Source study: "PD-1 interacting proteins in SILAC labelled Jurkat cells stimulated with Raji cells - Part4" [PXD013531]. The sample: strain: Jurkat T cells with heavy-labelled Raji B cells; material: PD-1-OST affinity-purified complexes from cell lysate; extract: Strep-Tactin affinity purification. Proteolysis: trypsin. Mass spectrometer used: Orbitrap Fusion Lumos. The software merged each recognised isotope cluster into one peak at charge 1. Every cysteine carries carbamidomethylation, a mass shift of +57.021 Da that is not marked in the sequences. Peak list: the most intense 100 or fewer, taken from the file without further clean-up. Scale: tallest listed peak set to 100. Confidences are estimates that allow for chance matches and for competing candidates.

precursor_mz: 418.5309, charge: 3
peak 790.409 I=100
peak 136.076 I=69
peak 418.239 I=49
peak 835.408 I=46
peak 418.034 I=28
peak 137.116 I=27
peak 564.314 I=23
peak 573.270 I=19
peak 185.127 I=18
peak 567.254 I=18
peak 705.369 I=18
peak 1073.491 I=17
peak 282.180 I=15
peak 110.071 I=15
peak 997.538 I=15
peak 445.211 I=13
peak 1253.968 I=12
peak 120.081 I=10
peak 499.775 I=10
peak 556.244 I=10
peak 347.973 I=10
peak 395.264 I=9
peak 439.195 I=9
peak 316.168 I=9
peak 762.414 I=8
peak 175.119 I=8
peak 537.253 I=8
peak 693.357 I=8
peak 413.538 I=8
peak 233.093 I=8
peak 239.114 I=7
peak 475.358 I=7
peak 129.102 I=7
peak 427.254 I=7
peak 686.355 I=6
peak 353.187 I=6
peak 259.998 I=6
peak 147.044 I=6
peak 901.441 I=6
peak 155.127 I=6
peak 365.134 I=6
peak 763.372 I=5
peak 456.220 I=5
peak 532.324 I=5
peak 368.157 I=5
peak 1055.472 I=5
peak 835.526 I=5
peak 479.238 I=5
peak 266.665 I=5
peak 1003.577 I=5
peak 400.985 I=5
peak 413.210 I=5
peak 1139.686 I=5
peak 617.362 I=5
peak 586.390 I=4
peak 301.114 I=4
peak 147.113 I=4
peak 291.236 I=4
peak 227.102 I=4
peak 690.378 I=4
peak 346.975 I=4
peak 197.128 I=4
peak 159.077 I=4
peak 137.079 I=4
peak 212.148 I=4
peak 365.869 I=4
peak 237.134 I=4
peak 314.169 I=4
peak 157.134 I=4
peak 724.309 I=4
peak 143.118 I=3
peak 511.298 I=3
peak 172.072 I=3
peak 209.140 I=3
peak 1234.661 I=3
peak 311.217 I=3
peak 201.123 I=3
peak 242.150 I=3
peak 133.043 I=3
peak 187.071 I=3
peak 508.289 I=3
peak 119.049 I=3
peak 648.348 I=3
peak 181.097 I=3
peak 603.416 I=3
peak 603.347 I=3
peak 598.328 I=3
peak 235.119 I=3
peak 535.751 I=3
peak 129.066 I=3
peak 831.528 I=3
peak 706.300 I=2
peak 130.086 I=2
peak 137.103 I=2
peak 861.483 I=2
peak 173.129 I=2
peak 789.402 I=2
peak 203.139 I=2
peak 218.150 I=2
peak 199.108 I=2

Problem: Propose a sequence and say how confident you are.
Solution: YNGEPEHIER(+10.01) (99%)

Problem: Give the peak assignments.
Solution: 110.071 is Imm-H; 136.076 is Imm-Y; 137.079 is Imm-Y isotope; 185.127 is y1; 301.114 is internal-NGE; 314.169 is y2; 427.254 is y3; 537.253 is y9-NH3^2; 564.314 is y4; 693.357 is y5; 790.409 is y6; 901.441 is y7-H2O; 1073.491 is y9-NH3

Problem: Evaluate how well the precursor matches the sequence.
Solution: That is an error of -0.2 ppm, since the calculated m/z is 418.5310.

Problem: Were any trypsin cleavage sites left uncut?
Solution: Zero missed sites.

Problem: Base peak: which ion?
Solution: m/z 790.409, ion y6, the last 6 residues (PEHIER), charge 1+.